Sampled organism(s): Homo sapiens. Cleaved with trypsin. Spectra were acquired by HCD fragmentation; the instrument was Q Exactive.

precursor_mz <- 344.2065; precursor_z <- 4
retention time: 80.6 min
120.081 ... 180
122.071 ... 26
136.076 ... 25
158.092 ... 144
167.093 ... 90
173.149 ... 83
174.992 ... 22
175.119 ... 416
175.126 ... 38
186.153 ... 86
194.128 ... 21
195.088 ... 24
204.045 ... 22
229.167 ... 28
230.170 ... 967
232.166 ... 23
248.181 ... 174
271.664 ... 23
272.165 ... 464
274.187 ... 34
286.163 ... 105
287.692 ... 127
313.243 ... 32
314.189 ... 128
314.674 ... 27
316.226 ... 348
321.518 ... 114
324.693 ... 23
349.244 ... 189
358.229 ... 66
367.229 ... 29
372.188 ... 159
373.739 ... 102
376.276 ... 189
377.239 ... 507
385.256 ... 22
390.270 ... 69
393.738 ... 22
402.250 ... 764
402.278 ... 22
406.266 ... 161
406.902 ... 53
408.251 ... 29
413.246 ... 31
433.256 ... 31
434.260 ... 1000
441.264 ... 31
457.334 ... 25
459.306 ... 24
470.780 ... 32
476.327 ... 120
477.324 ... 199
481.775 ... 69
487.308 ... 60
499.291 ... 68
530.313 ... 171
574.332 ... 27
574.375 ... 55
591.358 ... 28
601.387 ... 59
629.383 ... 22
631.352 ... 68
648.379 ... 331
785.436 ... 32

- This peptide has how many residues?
  It has 8 residues.

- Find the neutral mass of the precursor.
  Result 1372.797 Da; calc: (m/z − 1.00728) × 4.

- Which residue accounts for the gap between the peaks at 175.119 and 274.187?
  Spacing 99.068 -> valine (V), residue mass 99.068.

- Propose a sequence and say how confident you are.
  (+229.16)-FGHGDK(+229.16)VR
Confidence: confident

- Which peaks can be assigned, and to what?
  {"Imm-F": 120.081, "y1-NH3": 158.092, "internal GH-CO": 167.093, "y1": 175.119, "internal GH": 195.088, "tag ion": 230.170, "y2": 274.187, "b3²⁺": 286.163, "y6³⁺": 314.189, "b4²⁺": 314.674, "y3²⁺": 316.226, "a1": 349.244, "b5²⁺": 372.188, "y4²⁺": 373.739, "b1": 377.239, "y5-NH3²⁺": 393.738, "y5²⁺": 402.250, "a2": 406.266, "b2": 434.260, "internal K(+229.16)V": 457.334, "y6²⁺": 470.780, "y7²⁺": 499.291, "internal GDK(+229.16)": 530.313, "internal GDK(+229.16)V": 629.383}

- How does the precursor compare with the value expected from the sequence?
  Theoretical m/z 344.2068; mass error -0.9 ppm.

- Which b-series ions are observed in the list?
  b1, b2, b3, b4 and b5.

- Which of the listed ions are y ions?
  y1, y2, y3, y4, y5, y6 and y7.

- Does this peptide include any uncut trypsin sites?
  Missed cleavage count: 1; located after K6.